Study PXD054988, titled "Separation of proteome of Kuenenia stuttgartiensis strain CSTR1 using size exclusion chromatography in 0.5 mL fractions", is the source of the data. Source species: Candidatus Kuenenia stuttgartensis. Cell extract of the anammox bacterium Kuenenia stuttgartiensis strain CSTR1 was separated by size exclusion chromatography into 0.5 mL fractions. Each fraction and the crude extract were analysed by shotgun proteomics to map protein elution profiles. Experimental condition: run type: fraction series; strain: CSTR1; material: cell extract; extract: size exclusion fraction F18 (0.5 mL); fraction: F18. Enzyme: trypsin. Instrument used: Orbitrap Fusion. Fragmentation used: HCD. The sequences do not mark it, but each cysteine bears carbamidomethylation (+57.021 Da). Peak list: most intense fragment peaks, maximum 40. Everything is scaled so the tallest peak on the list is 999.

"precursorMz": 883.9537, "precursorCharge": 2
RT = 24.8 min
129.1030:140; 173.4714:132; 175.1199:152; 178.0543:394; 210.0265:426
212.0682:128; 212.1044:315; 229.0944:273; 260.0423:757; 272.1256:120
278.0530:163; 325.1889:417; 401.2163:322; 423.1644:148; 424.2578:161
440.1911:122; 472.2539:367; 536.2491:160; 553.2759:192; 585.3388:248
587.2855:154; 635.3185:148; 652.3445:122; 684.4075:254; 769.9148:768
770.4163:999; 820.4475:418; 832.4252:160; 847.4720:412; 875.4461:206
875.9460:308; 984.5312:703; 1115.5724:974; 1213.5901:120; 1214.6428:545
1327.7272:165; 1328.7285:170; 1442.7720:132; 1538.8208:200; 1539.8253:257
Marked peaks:
175.12: y1
401.22: y3
472.25: y4
585.34: y5
684.41: y6
847.47: y7
984.53: y8
1115.57: y9
1214.64: y10
1327.73: y11
1538.82: y13
769.91: y13++
229.09: b2
440.19: b4
553.28: b5
652.34: b6
212.07: b2-NH3
423.16: b4-NH3
536.25: b5-NH3
635.32: b6-NH3
875.45: p-NH3++
212.10: int NP
325.19: int PNL
424.26: int PNLV
770.42: y13++ iso1
875.95: p-NH3++ iso1
1328.73: y11 iso1
1539.83: y13 iso1
Best hit: NNPNLVMHYVIAPER
Estimated probability: 0.99
Modified residues: none; Chemical formula: C78H123N23O22S; Calculated mass: 1765.8934 Da; Mass error: -0.3 ppm; Order not shown by the fragments: P3-N4, P13-E14